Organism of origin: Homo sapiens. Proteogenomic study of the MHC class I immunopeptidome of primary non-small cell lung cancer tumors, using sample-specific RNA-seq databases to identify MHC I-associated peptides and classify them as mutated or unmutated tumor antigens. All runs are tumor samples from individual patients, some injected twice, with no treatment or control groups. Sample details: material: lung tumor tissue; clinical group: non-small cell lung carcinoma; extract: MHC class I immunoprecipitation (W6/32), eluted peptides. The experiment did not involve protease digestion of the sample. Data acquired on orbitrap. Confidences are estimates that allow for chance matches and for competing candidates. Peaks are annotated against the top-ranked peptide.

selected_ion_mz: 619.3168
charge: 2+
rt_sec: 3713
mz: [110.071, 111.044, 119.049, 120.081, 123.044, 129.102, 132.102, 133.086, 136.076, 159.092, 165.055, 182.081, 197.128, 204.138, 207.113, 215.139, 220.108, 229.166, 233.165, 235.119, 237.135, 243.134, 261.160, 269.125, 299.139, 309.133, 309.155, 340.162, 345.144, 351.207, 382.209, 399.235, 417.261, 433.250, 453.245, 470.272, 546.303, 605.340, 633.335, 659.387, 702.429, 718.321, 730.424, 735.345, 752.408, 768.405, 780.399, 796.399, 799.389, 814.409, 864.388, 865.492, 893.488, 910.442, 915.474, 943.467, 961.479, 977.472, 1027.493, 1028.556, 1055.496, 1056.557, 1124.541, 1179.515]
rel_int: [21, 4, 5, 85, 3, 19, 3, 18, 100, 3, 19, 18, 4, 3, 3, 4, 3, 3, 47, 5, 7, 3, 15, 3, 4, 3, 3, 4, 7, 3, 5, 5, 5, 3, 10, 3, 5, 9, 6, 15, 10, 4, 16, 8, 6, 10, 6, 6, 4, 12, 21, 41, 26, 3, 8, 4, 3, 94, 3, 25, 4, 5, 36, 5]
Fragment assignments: y1 +Y = 182.081, y2 +Y = 345.144, y5 +RAY = 735.345, y6 +E = 864.388, y7 +L = 977.472, y8 +F = 1124.541, b2 +LF = 261.160, b5 +LER = 659.387, b6 +A = 730.424, b7 +Y = 893.488, b8 +Y = 1056.557, y5-NH3 = 718.321, a2 = 233.165, a6 = 702.429, a7 = 865.492, a8 = 1028.556, internal LE-CO = 215.139, internal LE = 243.134, internal LER = 399.235, internal LERA = 470.272, internal FLER = 546.303, immonium F = 120.081, immonium Y = 136.076
Peptide call: LFLERAYYY
Est. probability: 99%
Other candidates: none
PTMs: none
Molecular formula: C62H84N12O15
Precursor error: +0.9 ppm
Protein: Dual oxidase 1 (DUOX1, Q9NRD9)